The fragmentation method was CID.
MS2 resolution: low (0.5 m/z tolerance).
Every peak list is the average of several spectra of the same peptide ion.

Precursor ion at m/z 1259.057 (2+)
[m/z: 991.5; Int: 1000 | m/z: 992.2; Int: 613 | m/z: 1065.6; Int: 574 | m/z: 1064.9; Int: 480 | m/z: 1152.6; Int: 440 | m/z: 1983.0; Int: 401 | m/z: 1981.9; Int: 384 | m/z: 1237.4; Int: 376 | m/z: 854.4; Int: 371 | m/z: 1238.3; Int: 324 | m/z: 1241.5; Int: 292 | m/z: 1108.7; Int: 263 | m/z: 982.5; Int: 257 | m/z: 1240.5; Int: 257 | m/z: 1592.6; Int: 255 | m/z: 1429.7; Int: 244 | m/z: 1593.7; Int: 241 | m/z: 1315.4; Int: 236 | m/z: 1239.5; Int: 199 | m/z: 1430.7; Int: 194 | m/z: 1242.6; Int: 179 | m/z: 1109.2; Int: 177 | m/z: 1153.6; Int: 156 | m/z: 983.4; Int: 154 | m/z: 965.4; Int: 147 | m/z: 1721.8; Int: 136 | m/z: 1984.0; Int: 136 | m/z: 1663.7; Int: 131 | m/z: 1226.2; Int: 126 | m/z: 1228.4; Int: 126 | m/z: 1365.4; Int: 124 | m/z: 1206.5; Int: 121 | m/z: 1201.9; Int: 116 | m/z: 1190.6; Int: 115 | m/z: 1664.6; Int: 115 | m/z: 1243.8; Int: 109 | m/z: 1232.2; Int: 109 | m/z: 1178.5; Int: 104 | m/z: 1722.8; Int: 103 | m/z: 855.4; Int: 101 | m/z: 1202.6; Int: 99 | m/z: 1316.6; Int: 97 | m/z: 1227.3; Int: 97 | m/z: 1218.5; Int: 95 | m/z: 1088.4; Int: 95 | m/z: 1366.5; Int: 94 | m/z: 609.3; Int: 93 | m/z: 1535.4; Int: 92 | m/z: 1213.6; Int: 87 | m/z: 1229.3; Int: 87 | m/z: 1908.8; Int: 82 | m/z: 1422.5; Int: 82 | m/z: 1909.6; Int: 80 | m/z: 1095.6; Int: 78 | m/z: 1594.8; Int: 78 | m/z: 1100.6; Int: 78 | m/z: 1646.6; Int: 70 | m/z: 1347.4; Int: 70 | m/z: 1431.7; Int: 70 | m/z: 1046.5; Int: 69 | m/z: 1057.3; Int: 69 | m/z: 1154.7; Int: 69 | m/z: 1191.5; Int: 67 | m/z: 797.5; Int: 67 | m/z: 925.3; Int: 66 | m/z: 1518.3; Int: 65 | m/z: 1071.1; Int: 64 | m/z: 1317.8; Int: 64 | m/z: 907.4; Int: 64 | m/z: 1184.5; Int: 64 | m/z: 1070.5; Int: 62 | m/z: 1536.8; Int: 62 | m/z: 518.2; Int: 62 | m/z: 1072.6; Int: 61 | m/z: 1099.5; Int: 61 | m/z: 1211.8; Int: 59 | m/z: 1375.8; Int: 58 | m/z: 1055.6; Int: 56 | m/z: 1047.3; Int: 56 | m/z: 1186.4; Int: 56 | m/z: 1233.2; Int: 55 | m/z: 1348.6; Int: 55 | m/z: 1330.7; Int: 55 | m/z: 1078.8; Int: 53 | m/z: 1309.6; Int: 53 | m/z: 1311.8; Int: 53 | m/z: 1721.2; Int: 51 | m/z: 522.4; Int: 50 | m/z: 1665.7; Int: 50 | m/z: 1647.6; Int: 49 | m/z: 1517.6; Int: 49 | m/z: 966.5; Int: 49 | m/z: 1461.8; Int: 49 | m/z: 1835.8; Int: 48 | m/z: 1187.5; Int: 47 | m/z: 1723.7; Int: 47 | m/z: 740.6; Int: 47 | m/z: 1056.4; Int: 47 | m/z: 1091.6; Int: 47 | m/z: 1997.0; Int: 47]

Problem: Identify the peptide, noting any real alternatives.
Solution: DWSFPYEYNYGLQGGMSFLDK
Confidence in the match: firm, 99%

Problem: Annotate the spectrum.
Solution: 991.5 (y17^2), 1064.9 (y18^2), 1152.6 (y11), 1983.0 (y17 iso1), 1981.9 (y17), 854.4 (y8), 1108.7 (y19^2), 982.5 (y9), 1592.6 (y14), 1429.7 (y13), 1593.7 (y14 iso1), 1430.7 (y13 iso1), 1153.6 (y11 iso1), 983.4 (y9 iso1), 965.4 (y9-NH3), 1721.8 (y15), 1663.7 (b13), 1365.4 (b10), 1664.6 (b13 iso1), 1722.8 (y15 iso1), 855.4 (y8 iso1), 1202.6 (b9), 1088.4 (b8), 1366.5 (b10 iso1), 609.3 (y5), 1908.8 (b16), 1422.5 (b11), 1095.6 (y10), 1646.6 (b13-NH3), 797.5 (y7), 925.3 (b7), 907.4 (b7-H2O), 1184.5 (b9-H2O), 1070.5 (b8-H2O), 518.2 (b4-H2O), 1099.5 (y19-H2O^2), 522.4 (y4), 1647.6 (b13-NH3 iso1), 1517.6 (b12-H2O), 966.5 (y9-NH3 iso1)

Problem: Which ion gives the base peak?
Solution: Assignment for m/z 991.5: y17^2, i.e. the last 17 residues (PYEYNYGLQGGMSFLDK), charge 2+.

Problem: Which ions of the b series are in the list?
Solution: b7, b8, b9, b10, b11, b13 and b16.